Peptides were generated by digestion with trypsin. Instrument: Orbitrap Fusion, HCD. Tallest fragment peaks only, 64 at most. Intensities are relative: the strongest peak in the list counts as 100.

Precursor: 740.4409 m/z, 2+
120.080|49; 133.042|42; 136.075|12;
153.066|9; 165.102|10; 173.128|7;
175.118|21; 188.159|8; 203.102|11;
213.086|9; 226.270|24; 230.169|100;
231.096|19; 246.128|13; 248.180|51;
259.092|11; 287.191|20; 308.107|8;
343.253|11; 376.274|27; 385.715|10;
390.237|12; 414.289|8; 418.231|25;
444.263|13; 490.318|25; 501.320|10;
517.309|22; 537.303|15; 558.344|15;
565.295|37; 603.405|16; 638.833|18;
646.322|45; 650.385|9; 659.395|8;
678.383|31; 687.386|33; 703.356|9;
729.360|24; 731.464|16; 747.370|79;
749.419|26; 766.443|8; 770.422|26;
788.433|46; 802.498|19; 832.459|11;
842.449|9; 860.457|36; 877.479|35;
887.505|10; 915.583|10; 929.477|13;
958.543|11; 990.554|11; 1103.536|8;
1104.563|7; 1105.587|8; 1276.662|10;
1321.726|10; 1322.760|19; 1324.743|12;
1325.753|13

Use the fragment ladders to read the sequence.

Since the precursor at m/z 740.4409 has charge 2+, its neutral mass is 1478.867 Da.

Reading the y ions from the C-terminus, with water plus a proton (19.018) as the start:
y1 376.274: +357.256 = K(+229.16)
y2 490.318: +114.044 = N
y3 603.405: +113.087 = L/I
y4 731.464: +128.059 = Q
y5 802.498: +71.034 = A
y6 915.583: +113.085 = L/I
MH+ minus the last y ion: 564.29 = a gap, not read here

We read the b series from the N-terminus, starting from a proton (1.007):
b1 287.191: +286.184 = G with the terminal +229.16
b2 418.231: +131.040 = M
b3 565.295: +147.064 = F
b4 678.383: +113.088 = L/I
b5 749.419: +71.036 = A
b6 877.479: +128.060 = Q
b7 990.554: +113.075 = L/I
Whole peptide (MH+, less water) minus the last b ion: 471.31 = possibly K(+229.16) + N

Match: (tmt)-GMFLAQINK(tmt), calculated mass 1478.869 Da. Caveat: nothing in these steps tells L from I.

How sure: 0.99
Peak identities:
mz,ion
120.080,Imm-F
230.169,intact tag
287.191,b1
376.274,y1
390.237,a2
418.231,b2
490.318,y2
537.303,a3
565.295,b3
603.405,y3
650.385,a4
678.383,b4
731.464,y4
749.419,b5
802.498,y5
860.457,b6-NH3
877.479,b6
915.583,y6
990.554,b7